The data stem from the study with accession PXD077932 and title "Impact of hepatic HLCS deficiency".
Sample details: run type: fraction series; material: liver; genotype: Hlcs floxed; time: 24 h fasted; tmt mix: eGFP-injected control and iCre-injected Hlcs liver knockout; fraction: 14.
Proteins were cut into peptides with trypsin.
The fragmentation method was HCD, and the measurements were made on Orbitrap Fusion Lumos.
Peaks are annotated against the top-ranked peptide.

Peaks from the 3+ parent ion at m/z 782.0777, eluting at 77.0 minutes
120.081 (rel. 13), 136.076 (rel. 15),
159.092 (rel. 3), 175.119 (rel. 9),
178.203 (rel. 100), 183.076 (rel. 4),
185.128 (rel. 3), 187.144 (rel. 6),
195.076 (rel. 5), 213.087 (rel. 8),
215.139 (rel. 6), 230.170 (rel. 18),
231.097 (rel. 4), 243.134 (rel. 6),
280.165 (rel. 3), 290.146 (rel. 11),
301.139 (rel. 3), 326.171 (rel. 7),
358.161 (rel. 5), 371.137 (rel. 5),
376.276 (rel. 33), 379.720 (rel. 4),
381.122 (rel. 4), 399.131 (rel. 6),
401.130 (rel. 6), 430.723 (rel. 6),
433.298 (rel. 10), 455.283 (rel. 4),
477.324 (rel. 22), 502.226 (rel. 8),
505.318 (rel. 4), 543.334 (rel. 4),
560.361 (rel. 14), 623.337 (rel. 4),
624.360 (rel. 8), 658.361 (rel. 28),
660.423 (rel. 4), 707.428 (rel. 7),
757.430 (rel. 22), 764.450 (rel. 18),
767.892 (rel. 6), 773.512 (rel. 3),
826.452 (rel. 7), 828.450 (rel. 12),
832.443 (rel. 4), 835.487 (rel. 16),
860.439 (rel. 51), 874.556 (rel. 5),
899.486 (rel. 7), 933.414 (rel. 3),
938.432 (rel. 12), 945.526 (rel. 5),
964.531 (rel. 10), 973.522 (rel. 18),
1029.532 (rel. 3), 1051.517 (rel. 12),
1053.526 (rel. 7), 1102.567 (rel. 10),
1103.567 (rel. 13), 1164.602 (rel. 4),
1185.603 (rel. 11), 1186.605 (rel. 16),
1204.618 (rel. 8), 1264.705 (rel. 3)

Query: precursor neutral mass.
2343.211 Da, the result of (m/z minus 1.00728) times 3.

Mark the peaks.
376.276 = y1 +K(tmt), 477.324 = y2 +T, 624.360 = y3 +M(ox), 828.450 = y5 +GF, 899.486 = y6 +A, 543.334 = b3 +(tmt)-ALE, 658.361 = b4 +D, 757.430 = b5 +V, 860.439 = b6 +C, 973.522 = b7 +I, 1102.567 = b8 +E, 560.361 = y3-CH4SO, 707.428 = y4-CH4SO, 764.450 = y5-CH4SO, 835.487 = y6-CH4SO, 964.531 = y7-CH4SO, 1185.603 = b9-H2O, 832.443 = a6, 945.526 = a7, 358.161 = internal LED, 120.081 = immonium F, 230.170 = cleaved tag, 1103.567 = b8 isotope

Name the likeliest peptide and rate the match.
(tmt)-ALEDVCIETIEAGFM(ox)TK(tmt)
How sure: almost certain

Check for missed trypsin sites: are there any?
No missed sites.

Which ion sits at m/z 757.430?
m/z 757.430, ion b5, the first 5 residues (ALEDV), charge 1+.